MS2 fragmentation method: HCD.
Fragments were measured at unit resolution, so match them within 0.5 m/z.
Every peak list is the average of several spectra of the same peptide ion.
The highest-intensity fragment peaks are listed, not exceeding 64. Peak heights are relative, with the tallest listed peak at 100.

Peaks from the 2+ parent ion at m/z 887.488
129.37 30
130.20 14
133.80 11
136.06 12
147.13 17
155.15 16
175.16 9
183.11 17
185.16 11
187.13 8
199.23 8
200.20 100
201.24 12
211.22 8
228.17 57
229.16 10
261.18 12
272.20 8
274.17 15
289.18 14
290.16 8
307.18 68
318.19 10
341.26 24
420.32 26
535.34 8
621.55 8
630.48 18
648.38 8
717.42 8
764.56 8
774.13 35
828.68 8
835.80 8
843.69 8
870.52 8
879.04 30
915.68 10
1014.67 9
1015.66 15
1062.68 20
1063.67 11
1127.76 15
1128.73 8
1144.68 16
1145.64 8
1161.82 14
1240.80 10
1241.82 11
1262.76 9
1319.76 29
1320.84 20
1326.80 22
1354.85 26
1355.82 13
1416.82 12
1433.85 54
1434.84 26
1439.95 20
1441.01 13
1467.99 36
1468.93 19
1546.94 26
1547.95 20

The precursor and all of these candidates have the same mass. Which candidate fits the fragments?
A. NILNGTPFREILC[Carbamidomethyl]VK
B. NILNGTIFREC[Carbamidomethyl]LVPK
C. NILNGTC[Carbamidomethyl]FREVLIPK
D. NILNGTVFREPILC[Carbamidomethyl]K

D
A count of matched b and y ions gives 11 for A, 10 for B, 10 for C and 21 for D.

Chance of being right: 0.99
Labelled peaks:
ion	m/z
y1	147.13
a2	200.20
b2-NH3	211.22
b2	228.17
y2-H2O	289.18
y2	307.18
b3	341.26
y3	420.32
b11++	621.55
y5	630.48
y12++	717.42
y13++	774.13
y7	915.68
b9	1015.66
y8	1062.68
y8 iso1	1063.67
b10-NH3	1127.76
b10-NH3 iso1	1128.73
b10	1144.68
b10 iso1	1145.64
y9	1161.82
b11	1241.82
y10	1262.76
y11	1319.76
y11 iso1	1320.84
a12	1326.80
b12	1354.85
b12 iso1	1355.82
y12-NH3	1416.82
y12	1433.85
y12 iso1	1434.84
a13	1439.95
b13	1467.99
b13 iso1	1468.93
y13	1546.94
y13 iso1	1547.95